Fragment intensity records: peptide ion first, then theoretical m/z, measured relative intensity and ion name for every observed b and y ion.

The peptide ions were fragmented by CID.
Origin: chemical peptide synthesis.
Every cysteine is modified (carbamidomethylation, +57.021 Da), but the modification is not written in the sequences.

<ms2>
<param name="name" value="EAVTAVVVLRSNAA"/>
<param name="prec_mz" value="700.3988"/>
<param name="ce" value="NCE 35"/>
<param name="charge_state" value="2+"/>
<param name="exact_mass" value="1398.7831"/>
<x>300.155 362.167 401.203 472.240 500.301 518.268 519.819 563.335 571.309 600.359 620.356 631.352 635.878 655.875 670.377 730.421 769.445 829.489 882.529 928.557 999.595 1038.631 1100.642 1125.663 1239.706</x>
<RelativeIntensity>0.02 0.06 0.01 0.04 0.02 0.25 0.10 0.02 0.09 0.02 0.12 0.12 0.01 1.00 0.11 0.14 0.09 0.15 0.20 0.09 0.02 0.26 0.03 0.04 0.02</RelativeIntensity>
<label>"b3" "y4" "b4" "b5" "y10^2+" "y5" "b10^2+" "b11^2+" "b6" "y12^2+" "b12^2+" "y6" "y13^2+" "b13^2+" "b7" "y7" "b8" "y8" "b9" "y9" "y10" "b10" "y11" "b11" "b12"</label>
</ms2>

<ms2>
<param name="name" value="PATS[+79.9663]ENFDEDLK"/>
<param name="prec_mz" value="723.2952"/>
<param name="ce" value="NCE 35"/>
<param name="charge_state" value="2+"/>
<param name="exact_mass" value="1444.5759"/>
<x>260.197 270.145 375.224 437.143 504.266 505.227 566.186 619.293 639.250 674.769 680.229 766.362 827.297 880.405 942.324 1009.447 1071.367 1186.394 1299.478</x>
<RelativeIntensity>0.07 0.02 0.02 0.01 0.05 0.02 0.03 0.09 0.03 1.00 0.07 0.03 0.01 0.07 0.03 0.04 0.03 0.06 0.02</RelativeIntensity>
<label>"y2" "b3" "y3" "b4" "y4" "y8^2+" "b5" "y5" "y10^2+" "y11^2+" "b6" "y6" "b7" "y7" "b8" "y8" "b9" "b10" "b11"</label>
</ms2>

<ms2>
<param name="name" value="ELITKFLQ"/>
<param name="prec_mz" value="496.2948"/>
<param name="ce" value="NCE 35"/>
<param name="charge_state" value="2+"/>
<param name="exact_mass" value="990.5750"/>
<x>147.076 243.134 260.160 293.184 356.218 366.718 375.231 407.229 423.260 431.773 457.266 535.324 585.361 636.372 732.429 749.456 845.513</x>
<RelativeIntensity>0.28 0.22 0.16 0.01 0.11 0.04 0.50 0.36 0.02 0.02 0.03 0.62 0.02 1.00 0.05 0.44 0.11</RelativeIntensity>
<label>"y1" "b2" "y2" "b5^2+" "b3" "b6^2+" "y6^2+" "y3" "b7^2+" "y7^2+" "b4" "y4" "b5" "y5" "b6" "y6" "b7"</label>
</ms2>

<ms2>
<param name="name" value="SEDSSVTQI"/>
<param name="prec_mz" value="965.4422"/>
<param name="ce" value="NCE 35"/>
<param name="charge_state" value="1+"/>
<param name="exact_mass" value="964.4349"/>
<x>332.109 361.208 419.141 460.277 506.173 547.309 605.241 634.341 706.289 749.368 834.348</x>
<RelativeIntensity>0.06 0.17 0.07 0.09 0.05 0.08 0.51 0.08 0.44 0.13 1.00</RelativeIntensity>
<label>"b3" "y3" "b4" "y4" "b5" "y5" "b6" "y6" "b7" "y7" "b8"</label>
</ms2>

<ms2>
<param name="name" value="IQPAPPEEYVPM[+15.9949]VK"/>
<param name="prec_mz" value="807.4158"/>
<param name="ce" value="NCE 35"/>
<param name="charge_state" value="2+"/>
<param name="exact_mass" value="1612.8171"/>
<x>242.150 410.240 490.269 602.800 686.844 750.874 1124.562 1204.592 1372.682</x>
<RelativeIntensity>0.02 0.04 0.03 0.12 1.00 0.02 0.04 0.18 0.20</RelativeIntensity>
<label>"b2" "b4" "y4" "y10^2+" "y12^2+" "y13^2+" "b10" "y10" "y12"</label>
</ms2>